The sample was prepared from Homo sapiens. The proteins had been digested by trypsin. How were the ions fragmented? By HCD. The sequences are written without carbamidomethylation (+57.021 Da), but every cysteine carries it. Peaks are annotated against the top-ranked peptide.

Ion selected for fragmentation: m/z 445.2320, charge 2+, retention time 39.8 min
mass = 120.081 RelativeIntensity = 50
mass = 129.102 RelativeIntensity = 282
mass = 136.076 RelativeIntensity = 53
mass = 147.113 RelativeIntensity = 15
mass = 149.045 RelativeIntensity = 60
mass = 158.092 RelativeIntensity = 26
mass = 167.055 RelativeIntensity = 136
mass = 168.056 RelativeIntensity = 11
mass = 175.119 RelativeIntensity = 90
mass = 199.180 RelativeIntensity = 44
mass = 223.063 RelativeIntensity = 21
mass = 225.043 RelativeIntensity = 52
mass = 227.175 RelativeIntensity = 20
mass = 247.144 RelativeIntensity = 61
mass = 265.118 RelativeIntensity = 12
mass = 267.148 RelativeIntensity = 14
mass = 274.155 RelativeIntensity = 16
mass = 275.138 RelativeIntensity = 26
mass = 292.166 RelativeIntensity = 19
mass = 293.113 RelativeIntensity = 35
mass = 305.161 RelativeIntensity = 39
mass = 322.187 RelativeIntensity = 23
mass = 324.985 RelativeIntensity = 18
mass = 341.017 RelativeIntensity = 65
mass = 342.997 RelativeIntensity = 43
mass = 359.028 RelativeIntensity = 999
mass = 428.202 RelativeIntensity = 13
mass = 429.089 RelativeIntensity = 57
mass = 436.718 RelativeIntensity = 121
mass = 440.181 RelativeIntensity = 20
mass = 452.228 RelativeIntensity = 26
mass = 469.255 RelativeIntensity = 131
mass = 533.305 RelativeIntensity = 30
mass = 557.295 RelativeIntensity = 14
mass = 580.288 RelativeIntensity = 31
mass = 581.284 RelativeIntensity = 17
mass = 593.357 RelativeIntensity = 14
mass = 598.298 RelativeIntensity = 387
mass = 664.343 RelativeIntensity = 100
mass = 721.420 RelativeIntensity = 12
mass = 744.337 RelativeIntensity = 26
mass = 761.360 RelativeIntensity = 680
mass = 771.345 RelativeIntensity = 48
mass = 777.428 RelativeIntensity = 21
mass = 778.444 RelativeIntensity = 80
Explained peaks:
175.119 → y1
322.187 → y2
469.255 → y3
598.298 → y4
761.360 → y5
292.166 → b2
158.092 → y1-17
305.161 → y2-17
452.228 → y3-17
580.288 → y4-18
744.337 → y5-17
274.155 → b2-18
275.138 → b2-17
436.718 → precursor-17^2
265.118 → int YE-28
293.113 → int YE
440.181 → int YEF
120.081 → imm. F
136.076 → imm. Y
Peptide call: KYEFFR (prob. 0.99)
Modified residues: none
Molecular formula: C44H60N10O10
Monoisotopic mass: 888.4494 Da
Precursor mass error: +0.1 ppm
Explained intensity: 45%
Protein: E3 ubiquitin-protein ligase NEDD4 (NEDD4, P46934)
Location: 944-949
Organism: Homo sapiens
Order taken from the database: none